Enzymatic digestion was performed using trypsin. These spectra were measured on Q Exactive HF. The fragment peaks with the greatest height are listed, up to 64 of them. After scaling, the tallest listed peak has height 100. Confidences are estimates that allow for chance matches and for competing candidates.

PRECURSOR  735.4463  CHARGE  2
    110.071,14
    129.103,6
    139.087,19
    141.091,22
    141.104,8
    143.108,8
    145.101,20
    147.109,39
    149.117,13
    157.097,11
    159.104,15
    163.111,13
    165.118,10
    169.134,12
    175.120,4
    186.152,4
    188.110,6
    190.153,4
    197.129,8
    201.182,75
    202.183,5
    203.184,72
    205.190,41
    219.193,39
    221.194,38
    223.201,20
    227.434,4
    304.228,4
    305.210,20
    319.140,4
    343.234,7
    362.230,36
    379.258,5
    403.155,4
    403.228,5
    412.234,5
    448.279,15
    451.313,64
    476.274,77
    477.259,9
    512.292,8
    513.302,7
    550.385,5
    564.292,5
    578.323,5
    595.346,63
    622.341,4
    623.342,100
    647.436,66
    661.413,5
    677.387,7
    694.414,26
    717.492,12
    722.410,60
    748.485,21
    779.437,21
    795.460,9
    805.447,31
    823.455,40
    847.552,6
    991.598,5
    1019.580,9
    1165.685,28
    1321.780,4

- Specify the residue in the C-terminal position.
  K = lysine.

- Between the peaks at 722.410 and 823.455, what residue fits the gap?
  Between the peaks lies a gap of 101.045, matching threonine (T), for which the residue mass is 101.048.

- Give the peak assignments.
  451.313 y1
550.385 y2
647.436 y3
748.485 y4
847.552 y5
362.230 b1
476.274 b2
623.342 b3
722.410 b4
823.455 b5
1019.580 b7
805.447 b5-H2O
448.279 a2
595.346 a3
694.414 a4
795.460 a5
169.134 int(PV-CO)
197.129 int(PV)
305.210 intact tag

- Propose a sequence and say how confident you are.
  (itraq8)-GNFVTPVK(itraq8) 99%